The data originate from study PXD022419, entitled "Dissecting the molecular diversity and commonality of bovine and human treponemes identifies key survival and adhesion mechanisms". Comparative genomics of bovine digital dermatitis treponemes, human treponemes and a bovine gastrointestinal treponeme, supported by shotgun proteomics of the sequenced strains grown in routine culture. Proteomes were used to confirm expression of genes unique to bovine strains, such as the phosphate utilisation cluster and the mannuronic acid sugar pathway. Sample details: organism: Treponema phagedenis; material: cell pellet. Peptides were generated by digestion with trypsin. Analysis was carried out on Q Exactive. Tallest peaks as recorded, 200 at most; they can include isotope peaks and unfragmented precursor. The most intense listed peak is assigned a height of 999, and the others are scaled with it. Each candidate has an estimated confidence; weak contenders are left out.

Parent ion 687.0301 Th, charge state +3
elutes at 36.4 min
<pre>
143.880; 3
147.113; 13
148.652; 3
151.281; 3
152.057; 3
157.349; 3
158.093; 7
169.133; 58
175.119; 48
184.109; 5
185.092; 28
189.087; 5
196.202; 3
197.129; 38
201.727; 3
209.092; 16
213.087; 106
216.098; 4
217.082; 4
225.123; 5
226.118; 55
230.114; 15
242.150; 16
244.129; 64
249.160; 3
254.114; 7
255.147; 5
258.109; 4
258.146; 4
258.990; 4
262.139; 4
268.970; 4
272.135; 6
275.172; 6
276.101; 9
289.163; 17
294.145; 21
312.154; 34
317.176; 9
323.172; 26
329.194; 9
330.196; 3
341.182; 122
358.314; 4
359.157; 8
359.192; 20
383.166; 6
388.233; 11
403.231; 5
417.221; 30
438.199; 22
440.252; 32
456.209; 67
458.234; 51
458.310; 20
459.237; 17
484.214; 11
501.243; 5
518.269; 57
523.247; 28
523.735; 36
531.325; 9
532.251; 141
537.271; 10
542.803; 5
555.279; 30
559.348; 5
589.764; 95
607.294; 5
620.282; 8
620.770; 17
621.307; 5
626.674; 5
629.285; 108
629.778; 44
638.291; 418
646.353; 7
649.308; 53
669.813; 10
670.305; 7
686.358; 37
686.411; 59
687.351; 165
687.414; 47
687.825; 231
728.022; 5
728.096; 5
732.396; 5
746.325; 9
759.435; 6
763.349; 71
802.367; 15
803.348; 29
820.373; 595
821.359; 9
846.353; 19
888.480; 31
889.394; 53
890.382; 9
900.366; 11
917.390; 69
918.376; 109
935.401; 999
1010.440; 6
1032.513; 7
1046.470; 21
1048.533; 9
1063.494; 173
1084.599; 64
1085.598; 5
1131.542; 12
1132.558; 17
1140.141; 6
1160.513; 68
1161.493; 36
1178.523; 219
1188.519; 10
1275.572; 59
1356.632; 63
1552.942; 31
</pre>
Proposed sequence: LKM(+15.99)EIESQPVELDKVER
Assignment confidence: high, 90%
Formula: C88H151N23O31S
Calculated monoisotopic mass: 2058.0667 Da
Explained intensity: 4%
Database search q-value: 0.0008
Source protein: Chaperone protein ClpB (clpB, A0AAE6ITN5)
Position in protein: 401-417
Observed mass: 2058.068 Da
Stretches of unproven order: L1-E4, I5-Q8, P9-V10, V15-E16
Matched peaks:
y1-NH3	158.093
y1	175.119
y3	403.231
b4-NH3	501.243
b4	518.269
y4	531.325
y9^2+	542.803
y5	646.353
y6	759.435
y7	888.480
y9	1084.599
y9 iso1	1085.598